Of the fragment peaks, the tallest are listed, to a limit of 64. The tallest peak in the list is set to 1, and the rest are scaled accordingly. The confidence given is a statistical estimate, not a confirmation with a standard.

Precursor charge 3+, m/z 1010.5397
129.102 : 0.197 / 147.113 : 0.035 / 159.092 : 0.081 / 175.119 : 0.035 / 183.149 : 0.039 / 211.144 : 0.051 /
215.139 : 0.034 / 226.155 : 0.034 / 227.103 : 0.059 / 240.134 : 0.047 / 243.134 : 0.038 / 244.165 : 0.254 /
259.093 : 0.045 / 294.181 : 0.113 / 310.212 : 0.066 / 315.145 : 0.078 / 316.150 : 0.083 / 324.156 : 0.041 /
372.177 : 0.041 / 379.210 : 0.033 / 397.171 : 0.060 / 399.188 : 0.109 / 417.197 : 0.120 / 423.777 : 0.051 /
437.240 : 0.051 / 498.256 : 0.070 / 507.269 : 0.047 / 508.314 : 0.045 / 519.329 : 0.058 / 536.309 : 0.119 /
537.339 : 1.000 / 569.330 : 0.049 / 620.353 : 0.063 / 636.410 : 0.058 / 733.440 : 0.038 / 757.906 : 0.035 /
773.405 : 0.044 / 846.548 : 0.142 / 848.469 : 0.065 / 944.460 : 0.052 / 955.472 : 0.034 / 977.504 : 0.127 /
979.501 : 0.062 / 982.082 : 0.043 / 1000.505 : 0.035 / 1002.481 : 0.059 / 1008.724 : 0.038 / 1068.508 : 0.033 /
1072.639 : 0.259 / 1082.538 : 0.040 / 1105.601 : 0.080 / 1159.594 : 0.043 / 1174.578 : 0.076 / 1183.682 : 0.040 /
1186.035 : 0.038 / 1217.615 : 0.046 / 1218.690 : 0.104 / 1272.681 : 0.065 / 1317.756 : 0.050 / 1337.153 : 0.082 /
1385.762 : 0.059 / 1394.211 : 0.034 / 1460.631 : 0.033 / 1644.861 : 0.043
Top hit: SDLTVKEKEELIEEWQPEPLVPPVPK, probability 99%
Modifications: none
Mass error: -1.2 ppm
Explained intensity: 71%
Bonds covered: 13 of 25
Organism: Homo sapiens
Observed mass: 3028.597 Da
Residues the ladder does not order: S1-L3, V5-E7, K8-E10, E14-Q16, P17-E18, P19-L20, P22-V24
Matched peaks: y5 at 537.339; y10 at 1072.639; y2 at 244.165; y1-18 at 129.102; y8 at 846.548; b4 at 417.197; internal PEPLV at 536.309; internal VPP at 294.181; b4-18 at 399.188; b3 at 316.150; Imm-W at 159.092; internal WQ at 315.145; b5-18 at 498.256; internal PLV at 310.212; b11 at 1272.681; b16^2+ at 979.501; b12 at 1385.762; internal PE at 227.103; y6 at 636.410; internal PEPL at 437.240; internal PL at 211.144; y8^2+ at 423.777; b9-17^2+ at 507.269; internal EE at 259.093; b7 at 773.405; b10 at 1159.594; y14 at 1644.861; internal PEP at 324.156; internal EEL at 372.177; y11-17 at 1183.682; internal PL-28 at 183.149; internal EL at 243.134; b13^2+ at 757.906; y1 at 147.113; internal LT at 215.139; y2-18 at 226.155

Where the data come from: The sample analysed here came from Homo sapiens. Sample details: clinical group: histologically normal; time: fetal; material: ovary; extract: basic reversed-phase peptide fractionation; method: basic reversed-phase fractionation, LTQ Orbitrap Elite; fraction: 06. enzyme=trypsin. The fragments were produced by HCD.